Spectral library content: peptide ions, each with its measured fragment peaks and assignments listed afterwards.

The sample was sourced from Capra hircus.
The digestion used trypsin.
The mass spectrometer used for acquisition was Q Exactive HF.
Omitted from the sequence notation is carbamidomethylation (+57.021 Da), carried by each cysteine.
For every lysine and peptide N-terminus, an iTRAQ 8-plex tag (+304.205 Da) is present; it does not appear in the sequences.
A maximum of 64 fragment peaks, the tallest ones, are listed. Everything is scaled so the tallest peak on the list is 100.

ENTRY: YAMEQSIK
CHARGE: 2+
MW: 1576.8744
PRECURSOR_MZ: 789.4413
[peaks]
101.071(5) immonium Q
104.053(10) immonium M
110.072(6)
129.102(6)
136.076(12) immonium Y
139.086(16)
141.092(36)
143.108(12)
145.100(37)
147.109(43)
149.116(19)
157.098(9)
159.104(19)
163.112(19)
165.118(9)
171.079(6)
175.120(5)
188.111(8)
190.152(5)
201.182(78)
203.184(70)
205.190(31)
219.192(38)
221.194(32)
223.201(17)
240.099(7)
251.142(7)
261.090(6) internal ME
270.145(5)
304.223(10)
305.208(27) intact tag
311.172(9)
321.128(5)
323.220(6)
327.131(6)
339.167(5)
347.227(5)
362.224(6)
440.278(31) a1+
451.314(65) y1+
468.272(100) b1+
511.314(12) a2+
539.309(68) b2+
548.363(6)
564.399(14) y2+
642.352(11) a3+
651.426(15) y3+
670.349(31) b3+
761.440(5)
771.400(11) a4+
779.487(7) y4+
799.391(32) b4+
899.453(6) a5+
908.535(11) y5+
927.446(25) b5+
969.479(7)
986.495(6)
996.468(19) b6-H2O+
1014.479(26) b6+
1039.570(7) y6+
1109.549(8) b7-H2O+
1110.601(12) y7+
1255.650(5)
1273.682(39)
$$$$
Match probability: 0.99